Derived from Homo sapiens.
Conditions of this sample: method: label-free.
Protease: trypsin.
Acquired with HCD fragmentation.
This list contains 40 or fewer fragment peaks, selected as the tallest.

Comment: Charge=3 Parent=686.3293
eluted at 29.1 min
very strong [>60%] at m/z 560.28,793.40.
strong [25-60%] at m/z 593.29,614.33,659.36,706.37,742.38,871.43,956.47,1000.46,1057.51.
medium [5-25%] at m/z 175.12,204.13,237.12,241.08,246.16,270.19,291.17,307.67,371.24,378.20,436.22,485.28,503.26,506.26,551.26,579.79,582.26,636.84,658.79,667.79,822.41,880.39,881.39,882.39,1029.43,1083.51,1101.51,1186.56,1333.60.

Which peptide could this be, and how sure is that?
RITNEQEETYSLSQSSGK, almost certain

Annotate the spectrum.
y2: 204.13
y3: 291.17
y4: 378.20
y5: 506.26
y6: 593.29
y7: 706.37
y8: 793.40
y9: 956.47
y10: 1057.51
y11: 1186.56
b2: 270.19
b3: 371.24
b4: 485.28
b5: 614.33
b5^2: 307.67
b6: 742.38
b7: 871.43
b7^2: 436.22
b8: 1000.46
b9: 1101.51
b9^2: 551.26
b9-18: 1083.51
b11-18: 1333.60
b11-17^2: 667.79